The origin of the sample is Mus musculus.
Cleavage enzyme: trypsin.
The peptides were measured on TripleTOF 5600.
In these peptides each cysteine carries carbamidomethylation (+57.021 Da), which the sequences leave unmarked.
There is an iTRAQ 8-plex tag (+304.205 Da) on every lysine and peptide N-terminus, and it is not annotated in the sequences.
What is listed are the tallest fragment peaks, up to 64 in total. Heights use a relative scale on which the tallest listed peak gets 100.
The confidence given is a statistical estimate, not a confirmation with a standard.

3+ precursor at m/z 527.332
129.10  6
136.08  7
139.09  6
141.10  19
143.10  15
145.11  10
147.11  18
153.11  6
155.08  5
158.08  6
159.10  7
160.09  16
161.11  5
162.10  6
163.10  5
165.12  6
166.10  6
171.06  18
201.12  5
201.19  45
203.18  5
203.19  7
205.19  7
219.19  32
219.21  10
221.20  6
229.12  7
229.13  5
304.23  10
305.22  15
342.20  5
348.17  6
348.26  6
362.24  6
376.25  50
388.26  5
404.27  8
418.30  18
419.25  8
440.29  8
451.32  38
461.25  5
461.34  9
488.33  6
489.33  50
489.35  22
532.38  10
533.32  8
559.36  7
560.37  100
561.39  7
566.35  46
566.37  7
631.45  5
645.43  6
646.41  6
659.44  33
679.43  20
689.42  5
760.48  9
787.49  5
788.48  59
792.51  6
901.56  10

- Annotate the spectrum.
  y1 +K 451.32, y2 +D 566.35, y3 +L 679.43, y4 +L 792.51, b1 +A 376.25, b2 +L 489.33, b3 +A 560.37, b4 +V 659.44, b5 +E 788.48, b6 +L 901.56, a1 348.26, a2 461.34, a3 532.38, a5 760.48, internal-VE-CO 201.12, internal-VE 229.12, internal-VEL 342.20

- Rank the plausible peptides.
  ALAVELLDK (confidence 0.99)

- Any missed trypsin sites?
  None.

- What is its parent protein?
  Mitogen-activated protein kinase kinase kinase kinase 5 (Map4k5, Q8BPM2), residues 285 to 293.

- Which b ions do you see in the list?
  b1, b2, b3, b4, b5 and b6.